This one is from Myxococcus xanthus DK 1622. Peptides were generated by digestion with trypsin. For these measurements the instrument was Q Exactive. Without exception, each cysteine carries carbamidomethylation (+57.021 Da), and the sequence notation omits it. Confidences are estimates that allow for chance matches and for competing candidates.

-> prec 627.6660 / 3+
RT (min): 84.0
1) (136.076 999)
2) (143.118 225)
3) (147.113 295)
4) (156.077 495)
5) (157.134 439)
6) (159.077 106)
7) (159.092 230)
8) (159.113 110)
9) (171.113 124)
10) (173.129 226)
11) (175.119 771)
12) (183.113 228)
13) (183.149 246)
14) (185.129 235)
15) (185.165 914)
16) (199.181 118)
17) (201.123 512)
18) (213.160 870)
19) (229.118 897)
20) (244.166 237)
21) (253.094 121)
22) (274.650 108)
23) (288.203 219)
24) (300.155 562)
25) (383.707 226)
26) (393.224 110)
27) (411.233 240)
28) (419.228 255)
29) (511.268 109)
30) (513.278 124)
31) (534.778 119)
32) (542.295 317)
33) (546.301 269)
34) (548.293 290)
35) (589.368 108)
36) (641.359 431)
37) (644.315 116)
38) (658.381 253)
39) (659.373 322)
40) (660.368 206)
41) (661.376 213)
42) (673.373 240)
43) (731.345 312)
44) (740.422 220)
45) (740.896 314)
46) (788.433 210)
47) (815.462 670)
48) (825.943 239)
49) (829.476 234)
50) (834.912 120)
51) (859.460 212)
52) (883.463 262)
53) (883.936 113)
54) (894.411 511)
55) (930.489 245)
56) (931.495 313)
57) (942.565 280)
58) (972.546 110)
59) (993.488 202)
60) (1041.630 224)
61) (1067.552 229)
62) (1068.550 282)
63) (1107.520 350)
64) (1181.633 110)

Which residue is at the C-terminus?
Residue: histidine (H).

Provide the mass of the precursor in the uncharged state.
Mass (neutral) 1879.976 Da, computed as (m/z − 1.00728) × 3.

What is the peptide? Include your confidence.
RVWSDSYVNLLHALAH (prob. 99%)

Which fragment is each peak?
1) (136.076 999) [immonium Y]
2) (143.118 225) [?]
3) (147.113 295) [?]
4) (156.077 495) [y1]
5) (157.134 439) [?]
6) (159.077 106) [?]
7) (159.092 230) [immonium W]
8) (159.113 110) [?]
9) (171.113 124) [?]
10) (173.129 226) [?]
11) (175.119 771) [?]
12) (183.113 228) [?]
13) (183.149 246) [?]
14) (185.129 235) [?]
15) (185.165 914) [?]
16) (199.181 118) [?]
17) (201.123 512) [?]
18) (213.160 870) [?]
19) (229.118 897) [?]
20) (244.166 237) [?]
21) (253.094 121) [?]
22) (274.650 108) [y5++]
23) (288.203 219) [?]
24) (300.155 562) [?]
25) (383.707 226) [?]
26) (393.224 110) [y4-H2O]
27) (411.233 240) [y4]
28) (419.228 255) [?]
29) (511.268 109) [?]
30) (513.278 124) [?]
31) (534.778 119) [?]
32) (542.295 317) [?]
33) (546.301 269) [?]
34) (548.293 290) [y5]
35) (589.368 108) [?]
36) (641.359 431) [?]
37) (644.315 116) [b5]
38) (658.381 253) [?]
39) (659.373 322) [?]
40) (660.368 206) [?]
41) (661.376 213) [y6]
42) (673.373 240) [?]
43) (731.345 312) [b6]
44) (740.422 220) [?]
45) (740.896 314) [?]
46) (788.433 210) [?]
47) (815.462 670) [?]
48) (825.943 239) [?]
49) (829.476 234) [?]
50) (834.912 120) [?]
51) (859.460 212) [?]
52) (883.463 262) [?]
53) (883.936 113) [?]
54) (894.411 511) [b7]
55) (930.489 245) [?]
56) (931.495 313) [?]
57) (942.565 280) [?]
58) (972.546 110) [?]
59) (993.488 202) [b8]
60) (1041.630 224) [?]
61) (1067.552 229) [?]
62) (1068.550 282) [?]
63) (1107.520 350) [b9]
64) (1181.633 110) [?]

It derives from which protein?
Membrane protein (MXAN_2275, Q1DA27), residues 704 to 719.